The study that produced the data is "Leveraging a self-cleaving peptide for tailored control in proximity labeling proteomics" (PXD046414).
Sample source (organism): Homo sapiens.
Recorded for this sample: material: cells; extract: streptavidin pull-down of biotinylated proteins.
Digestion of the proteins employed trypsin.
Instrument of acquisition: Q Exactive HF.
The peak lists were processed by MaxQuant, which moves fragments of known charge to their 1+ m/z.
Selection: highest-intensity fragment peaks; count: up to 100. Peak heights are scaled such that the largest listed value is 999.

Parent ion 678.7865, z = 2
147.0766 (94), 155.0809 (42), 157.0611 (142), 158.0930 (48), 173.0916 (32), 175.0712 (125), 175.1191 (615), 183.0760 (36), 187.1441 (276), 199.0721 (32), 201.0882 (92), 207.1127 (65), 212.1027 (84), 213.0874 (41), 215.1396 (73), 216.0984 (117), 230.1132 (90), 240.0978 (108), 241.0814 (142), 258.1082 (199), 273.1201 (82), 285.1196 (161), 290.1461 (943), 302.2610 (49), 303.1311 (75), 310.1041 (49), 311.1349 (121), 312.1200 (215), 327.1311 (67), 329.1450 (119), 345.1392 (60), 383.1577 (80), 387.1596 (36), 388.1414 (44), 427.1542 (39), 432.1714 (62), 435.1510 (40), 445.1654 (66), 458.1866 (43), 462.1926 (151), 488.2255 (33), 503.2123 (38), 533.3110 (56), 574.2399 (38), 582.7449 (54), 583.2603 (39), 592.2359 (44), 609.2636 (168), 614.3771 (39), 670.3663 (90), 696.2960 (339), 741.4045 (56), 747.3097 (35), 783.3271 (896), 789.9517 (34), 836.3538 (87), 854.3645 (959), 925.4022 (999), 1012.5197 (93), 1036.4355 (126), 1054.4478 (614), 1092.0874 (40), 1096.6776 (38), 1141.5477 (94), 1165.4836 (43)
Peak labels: [(175.1191, "y1 +R"), (290.1461, "y2 +D"), (462.1926, "y4 +GD"), (609.2636, "y5 +F"), (696.2960, "y6 +S"), (783.3271, "y7 +S"), (854.3645, "y8 +A"), (925.4022, "y9 +A"), (1054.4478, "y10 +E"), (175.0712, "b2 +SS"), (303.1311, "b3 +Q"), (432.1714, "b4 +E"), (503.2123, "b5 +A"), (158.0930, "y1-NH3"), (273.1201, "y2-NH3"), (387.1596, "y3-H2O"), (445.1654, "y4-NH3"), (592.2359, "y5-NH3"), (383.1577, "y7-H2O++"), (836.3538, "y8-H2O"), (1036.4355, "y10-H2O"), (1165.4836, "y11-NH3"), (582.7449, "y11-H2O++"), (157.0611, "b2-H2O"), (285.1196, "b3-H2O"), (147.0766, "a2"), (173.0916, "int. EA-CO"), (183.0760, "int. EA-H2O"), (201.0882, "int. EA"), (212.1027, "int. AAS-H2O"), (216.0984, "int. SQ"), (230.1132, "int. AAS"), (240.0978, "int. QE-H2O"), (258.1082, "int. QE"), (311.1349, "int. QEA-H2O"), (327.1311, "int. SQE-H2O"), (329.1450, "int. QEA"), (345.1392, "int. SQE"), (435.1510, "int. FGDD")]
Best match: SSQEAASSFGDDR (prob. 0.99)
Modifications: none
Precursor mass error: -0.4 ppm
Explained intensity: 82%
Backbone bonds with an ion: 10 of 12
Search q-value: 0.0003
Species: Homo sapiens
Cleavage: one end was not made by the enzyme
Order not fixed by the main ion series: G10-D11